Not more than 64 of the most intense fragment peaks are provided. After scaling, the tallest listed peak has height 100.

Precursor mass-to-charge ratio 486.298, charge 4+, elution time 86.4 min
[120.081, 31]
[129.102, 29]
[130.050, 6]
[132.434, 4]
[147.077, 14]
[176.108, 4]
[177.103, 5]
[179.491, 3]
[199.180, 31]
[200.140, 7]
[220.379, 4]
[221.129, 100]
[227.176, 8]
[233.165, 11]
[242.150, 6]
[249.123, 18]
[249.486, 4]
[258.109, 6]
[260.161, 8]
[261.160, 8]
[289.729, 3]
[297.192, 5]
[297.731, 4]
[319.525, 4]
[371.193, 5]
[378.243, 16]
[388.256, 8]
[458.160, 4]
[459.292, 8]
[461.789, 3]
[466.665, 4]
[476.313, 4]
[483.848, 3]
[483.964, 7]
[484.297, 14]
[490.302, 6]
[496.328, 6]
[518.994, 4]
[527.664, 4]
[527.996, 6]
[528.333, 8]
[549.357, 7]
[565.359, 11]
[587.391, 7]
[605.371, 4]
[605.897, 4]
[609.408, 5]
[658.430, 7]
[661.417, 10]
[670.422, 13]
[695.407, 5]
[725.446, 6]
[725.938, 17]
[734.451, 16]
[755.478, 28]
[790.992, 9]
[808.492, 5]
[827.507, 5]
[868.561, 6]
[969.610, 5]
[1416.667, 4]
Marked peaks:
147.077	y1
260.161	y2
388.256	y3
459.292	y4
587.391	y5
658.430	y6
755.478	y7
378.243	y7^2
868.561	y8
969.610	y9
549.357	y10^2
605.897	y11^2
670.422	y12^2
734.451	y13^2
790.992	y14^2
527.664	y14^3
565.359	y15^3
249.123	b2
130.050	y1-17
242.150	y2-18
661.417	y12-18^2
725.446	y13-18^2
725.938	y13-17^2
221.129	a2
199.180	int(LI-28)
200.140	int(AK)
227.176	int(LI)
233.165	int(FL-28)
258.109	int(QE)
261.160	int(FL)
297.192	int(PAK)
371.193	int(IQE)
496.328	int(PAKAK)
609.408	int(PAKAKI)
120.081	immonium F
527.996	y14^3 13C
528.333	y14^3 13C2
Matches:
- TFLIQEIKTLPAKAKIQ: firm
Formula: C91H156N22O24
Intensity explained: 78%
Backbone bonds with an ion: 15 of 16
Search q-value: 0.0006
Precursor neutral mass: 1941.163 Da
Termini: one end was not made by the enzyme
Residues the ladder does not order: T1-F2

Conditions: Protease for the digest: Asp-N. Note that the data were acquired on Orbitrap Exploris 480 with HCD fragmentation.